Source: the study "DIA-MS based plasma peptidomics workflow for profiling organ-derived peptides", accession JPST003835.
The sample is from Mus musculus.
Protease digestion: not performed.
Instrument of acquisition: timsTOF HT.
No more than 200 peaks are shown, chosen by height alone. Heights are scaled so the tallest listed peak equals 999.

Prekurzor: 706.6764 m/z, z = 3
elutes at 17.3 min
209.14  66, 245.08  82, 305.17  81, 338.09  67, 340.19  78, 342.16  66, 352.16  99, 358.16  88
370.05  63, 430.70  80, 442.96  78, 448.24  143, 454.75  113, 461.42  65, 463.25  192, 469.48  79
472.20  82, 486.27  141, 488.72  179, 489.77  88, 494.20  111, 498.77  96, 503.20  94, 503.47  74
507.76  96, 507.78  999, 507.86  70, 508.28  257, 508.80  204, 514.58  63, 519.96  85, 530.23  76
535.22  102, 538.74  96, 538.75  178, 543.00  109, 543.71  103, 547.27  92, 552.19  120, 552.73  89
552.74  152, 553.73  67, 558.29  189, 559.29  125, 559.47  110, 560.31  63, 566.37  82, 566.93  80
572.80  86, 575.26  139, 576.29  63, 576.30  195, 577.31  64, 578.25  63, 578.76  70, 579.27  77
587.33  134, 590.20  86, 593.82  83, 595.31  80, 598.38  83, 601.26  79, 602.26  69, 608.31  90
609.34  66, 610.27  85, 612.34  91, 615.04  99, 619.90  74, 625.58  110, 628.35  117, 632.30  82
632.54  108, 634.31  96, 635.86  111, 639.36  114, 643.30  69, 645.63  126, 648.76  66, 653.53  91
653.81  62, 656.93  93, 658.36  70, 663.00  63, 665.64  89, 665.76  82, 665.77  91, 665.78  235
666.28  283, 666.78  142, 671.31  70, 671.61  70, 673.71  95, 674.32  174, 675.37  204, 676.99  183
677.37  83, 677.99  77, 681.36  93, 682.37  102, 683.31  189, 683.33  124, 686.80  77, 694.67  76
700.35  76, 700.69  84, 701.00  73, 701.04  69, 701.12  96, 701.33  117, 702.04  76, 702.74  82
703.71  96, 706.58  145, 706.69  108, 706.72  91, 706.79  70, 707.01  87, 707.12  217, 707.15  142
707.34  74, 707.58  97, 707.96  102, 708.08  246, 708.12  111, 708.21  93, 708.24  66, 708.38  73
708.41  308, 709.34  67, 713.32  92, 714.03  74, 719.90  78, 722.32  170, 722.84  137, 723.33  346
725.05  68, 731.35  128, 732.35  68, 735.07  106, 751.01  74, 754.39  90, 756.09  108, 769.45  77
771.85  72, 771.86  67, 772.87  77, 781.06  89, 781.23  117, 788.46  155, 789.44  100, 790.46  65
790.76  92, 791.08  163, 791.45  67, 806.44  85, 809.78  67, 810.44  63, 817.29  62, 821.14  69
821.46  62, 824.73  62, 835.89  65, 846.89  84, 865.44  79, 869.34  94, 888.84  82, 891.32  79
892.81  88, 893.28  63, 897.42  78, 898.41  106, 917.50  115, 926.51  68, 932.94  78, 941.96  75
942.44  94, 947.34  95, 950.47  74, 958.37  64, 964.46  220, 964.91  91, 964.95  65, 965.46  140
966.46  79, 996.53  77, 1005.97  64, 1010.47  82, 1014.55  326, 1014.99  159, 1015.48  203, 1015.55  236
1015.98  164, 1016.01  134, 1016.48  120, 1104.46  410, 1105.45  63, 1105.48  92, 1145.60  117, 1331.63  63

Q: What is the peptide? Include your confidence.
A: VHPPQDGEDEPELVQKETA
Conf.: 99%

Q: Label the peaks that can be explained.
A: a2 209.14 | internal PEL 340.19 | b8^2 430.70 | y4 448.24 | y9-H2O^2 498.77 | y9^2 507.78 | y9^2 isotope 508.28 | b10^2 552.73 | y5-H2O 558.29 | y5-H2O isotope 559.29 | y5 576.30 | y5 isotope 577.31 | b11^2 601.26 | b12^2 665.78 | b12^2 isotope 666.28 | b12^2 2nd isotope 666.78 | b6 674.32 | y6 675.37 | p-NH3^3 701.00 | p-NH3^3 isotope 701.33 | b13-H2O^2 713.32 | b13^2 722.32 | y13^2 722.84 | b7 731.35 | b7 isotope 732.35 | y14-NH3^2 771.85 | b14^2 771.86 | y7 788.46 | b15^2 835.89 | y8 917.50 | y17-NH3^2 932.94 | b17^2 964.46 | b17^2 isotope 964.95 | b17^2 2nd isotope 965.46 | y9-H2O 996.53 | b18-H2O^2 1005.97 | y9 1014.55 | b18^2 1014.99 | y9 isotope 1015.55 | b10 1104.46

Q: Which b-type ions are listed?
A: b6, b7, b8, b10, b11, b12, b13, b14, b15, b17 and b18.